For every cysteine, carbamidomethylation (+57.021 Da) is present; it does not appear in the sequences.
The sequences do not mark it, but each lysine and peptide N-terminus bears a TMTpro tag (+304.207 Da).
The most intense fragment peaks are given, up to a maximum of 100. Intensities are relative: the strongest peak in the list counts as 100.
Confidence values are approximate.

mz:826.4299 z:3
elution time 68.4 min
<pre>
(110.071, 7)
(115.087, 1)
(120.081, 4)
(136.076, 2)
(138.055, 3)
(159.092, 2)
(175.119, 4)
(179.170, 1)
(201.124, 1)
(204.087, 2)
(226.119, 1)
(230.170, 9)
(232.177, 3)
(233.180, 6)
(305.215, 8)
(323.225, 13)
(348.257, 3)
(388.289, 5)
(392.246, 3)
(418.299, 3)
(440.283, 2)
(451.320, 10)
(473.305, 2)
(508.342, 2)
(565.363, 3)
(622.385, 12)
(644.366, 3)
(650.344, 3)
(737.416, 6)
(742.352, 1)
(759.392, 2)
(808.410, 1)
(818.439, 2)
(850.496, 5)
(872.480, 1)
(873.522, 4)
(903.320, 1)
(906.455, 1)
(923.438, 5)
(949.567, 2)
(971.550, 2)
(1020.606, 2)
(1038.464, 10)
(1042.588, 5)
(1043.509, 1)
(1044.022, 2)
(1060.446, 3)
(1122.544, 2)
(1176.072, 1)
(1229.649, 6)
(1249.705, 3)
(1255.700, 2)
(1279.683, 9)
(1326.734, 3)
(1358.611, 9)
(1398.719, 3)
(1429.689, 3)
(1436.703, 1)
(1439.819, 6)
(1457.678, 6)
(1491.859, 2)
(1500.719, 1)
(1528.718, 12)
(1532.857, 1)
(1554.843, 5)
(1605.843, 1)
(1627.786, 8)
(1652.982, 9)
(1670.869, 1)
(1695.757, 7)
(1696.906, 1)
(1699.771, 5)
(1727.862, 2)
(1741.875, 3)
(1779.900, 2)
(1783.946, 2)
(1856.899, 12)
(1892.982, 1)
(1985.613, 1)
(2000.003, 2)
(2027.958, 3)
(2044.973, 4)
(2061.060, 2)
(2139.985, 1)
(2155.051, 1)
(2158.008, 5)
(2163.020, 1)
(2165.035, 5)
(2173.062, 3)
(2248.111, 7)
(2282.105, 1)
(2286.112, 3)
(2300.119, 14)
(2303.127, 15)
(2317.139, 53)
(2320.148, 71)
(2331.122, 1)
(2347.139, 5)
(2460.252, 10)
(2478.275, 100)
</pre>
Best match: no peptide assigned
Neutral mass: 2476.268 Da

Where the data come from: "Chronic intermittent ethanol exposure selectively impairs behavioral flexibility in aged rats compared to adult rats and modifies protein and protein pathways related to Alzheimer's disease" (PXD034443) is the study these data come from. Organism: Rattus norvegicus. The sample: material: hippocampus; time: aged (70 weeks old at start); tmt mix: ethanol gavage and water gavage rats; fraction: 18. The protease used was trypsin. The instrument used was Q Exactive HF.